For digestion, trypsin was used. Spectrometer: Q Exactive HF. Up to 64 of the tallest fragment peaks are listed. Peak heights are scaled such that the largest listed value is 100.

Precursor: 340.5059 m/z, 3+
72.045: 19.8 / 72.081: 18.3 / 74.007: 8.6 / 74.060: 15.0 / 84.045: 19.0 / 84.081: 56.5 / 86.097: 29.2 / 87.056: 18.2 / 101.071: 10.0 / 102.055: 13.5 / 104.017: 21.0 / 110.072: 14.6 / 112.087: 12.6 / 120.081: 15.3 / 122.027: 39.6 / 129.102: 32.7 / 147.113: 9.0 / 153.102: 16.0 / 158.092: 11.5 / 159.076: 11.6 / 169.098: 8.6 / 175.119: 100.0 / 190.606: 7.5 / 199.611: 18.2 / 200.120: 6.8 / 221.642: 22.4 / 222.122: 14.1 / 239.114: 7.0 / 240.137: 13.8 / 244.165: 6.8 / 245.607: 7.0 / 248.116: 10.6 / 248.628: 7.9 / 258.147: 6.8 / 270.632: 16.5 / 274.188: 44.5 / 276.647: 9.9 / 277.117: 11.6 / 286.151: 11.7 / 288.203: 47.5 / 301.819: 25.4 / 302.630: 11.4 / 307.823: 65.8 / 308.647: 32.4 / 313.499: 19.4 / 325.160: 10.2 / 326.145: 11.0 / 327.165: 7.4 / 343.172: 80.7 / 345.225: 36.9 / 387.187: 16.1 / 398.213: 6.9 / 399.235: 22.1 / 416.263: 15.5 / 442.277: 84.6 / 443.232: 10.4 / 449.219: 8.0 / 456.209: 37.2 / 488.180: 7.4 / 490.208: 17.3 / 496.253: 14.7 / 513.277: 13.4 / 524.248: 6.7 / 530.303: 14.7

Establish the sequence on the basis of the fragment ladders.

At charge 3+, a precursor m/z of 340.5059 gives a neutral mass of 1018.496 Da.

Start at 19.018 (water plus a proton) and follow the y series from the C-terminus:
y1 175.119: +156.101 = R
y2 288.203: +113.084 = L/I
y3 416.263: +128.060 = Q
y4 530.303: +114.040 = N
MH+ - last y ion: 489.20 = residues left unassigned

b series, N-terminal residue first, counted from a proton (1.007):
b2 286.151: +285.144 = possibly E + R, or V + W (order not shown)
b3 343.172: +57.021 = G
b4 490.208: +147.036 = M(+15.99)

Sequence with mass gaps: {285.144}GM(+15.99)NQLR. Mass does not tell L from I, so L stands for either.

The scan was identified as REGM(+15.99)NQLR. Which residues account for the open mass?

285.144: RE, 285.144 by calculation
The peptide's calculated mass is 1018.498 Da.

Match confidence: high
Peaks accounted for: y1 +R = 175.119 | y2 +L = 288.203 | y3 +Q = 416.263 | y4 +N = 530.303 | b2 +RE = 286.151 | b3 +G = 343.172 | b4 +M(+15.99) = 490.208 | b4 2+ = 245.607 | b5 2+ +N = 302.630 | y1-NH3 = 158.092 | y3-NH3 = 399.235 | y3-NH3 2+ = 200.120 | y4-NH3 = 513.277 | b3-H2O = 325.160 | b3-NH3 = 326.145 | imm E-H2O = 84.045 | imm L/I = 86.097 | imm N = 87.056 | imm Q = 101.071 | imm E = 102.055 | imm R-NH3 = 112.087